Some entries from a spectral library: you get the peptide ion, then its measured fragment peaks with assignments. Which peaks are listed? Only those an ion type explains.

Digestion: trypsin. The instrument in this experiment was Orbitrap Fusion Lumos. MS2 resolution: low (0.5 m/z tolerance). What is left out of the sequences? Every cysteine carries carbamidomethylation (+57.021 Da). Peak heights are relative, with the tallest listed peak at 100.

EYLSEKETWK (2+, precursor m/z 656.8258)
129.1 | 32 = y1-H2O
136.1 | 28 = Imm-Y
147.1 | 29 = y1
159.1 | 19 = Imm-W
265.1 | 100 = a2
275.1 | 11 = b2-H2O
293.2 | 42 = b2
333.2 | 11 = y2
434.3 | 18 = y3
454.3 | 13 = y7++
510.8 | 12 = y8++
545.3 | 6 = y4-H2O
563.3 | 15 = y4
592.4 | 11 = y9++
647.9 | 36 = prec-H2O++
691.4 | 14 = y5
733.5 | 8 = b6-NH3
820.4 | 19 = y6
861.5 | 8 = b7-H2O
907.4 | 58 = y7
Probability correct: 0.99

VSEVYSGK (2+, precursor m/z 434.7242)
129.2 | 21 = y1-H2O
136.1 | 18 = Imm-Y
147.1 | 14 = y1
159.1 | 38 = a2
169.1 | 11 = b2-H2O
186.2 | 8 = y2-H2O
187.1 | 24 = b2
204.1 | 40 = y2
273.2 | 7 = y3-H2O
291.2 | 86 = y3
298.2 | 17 = b3-H2O
316.1 | 30 = b3
454.3 | 81 = y4
553.3 | 50 = y5
664.3 | 17 = y6-H2O
682.3 | 40 = y6
751.3 | 12 = y7-H2O
769.4 | 100 = y7
Probability correct: 0.99